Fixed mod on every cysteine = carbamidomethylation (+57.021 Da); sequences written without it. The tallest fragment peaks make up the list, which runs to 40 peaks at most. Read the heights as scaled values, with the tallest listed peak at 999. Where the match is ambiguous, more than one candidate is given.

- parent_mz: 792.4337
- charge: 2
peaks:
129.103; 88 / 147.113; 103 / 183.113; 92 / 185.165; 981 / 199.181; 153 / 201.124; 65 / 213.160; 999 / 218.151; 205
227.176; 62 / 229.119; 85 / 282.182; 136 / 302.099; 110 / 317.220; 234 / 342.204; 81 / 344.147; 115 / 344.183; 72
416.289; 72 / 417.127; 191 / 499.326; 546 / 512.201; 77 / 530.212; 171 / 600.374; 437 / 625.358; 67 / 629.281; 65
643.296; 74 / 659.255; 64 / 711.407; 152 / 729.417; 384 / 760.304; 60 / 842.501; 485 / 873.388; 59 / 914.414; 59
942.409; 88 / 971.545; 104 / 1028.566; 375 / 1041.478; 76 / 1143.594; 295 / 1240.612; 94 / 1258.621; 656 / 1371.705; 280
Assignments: nothing assigned
Putative peptide: no reliable match
Observed mass: 1582.853 Da

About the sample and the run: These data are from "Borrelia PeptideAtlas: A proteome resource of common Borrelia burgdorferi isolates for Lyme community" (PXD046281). organism=Borreliella burgdorferi. Conditions of this sample: run type: fraction series; strain: B31-5A4; extract: total proteome, high pH reversed-phase fractionation; fraction: fraction 12.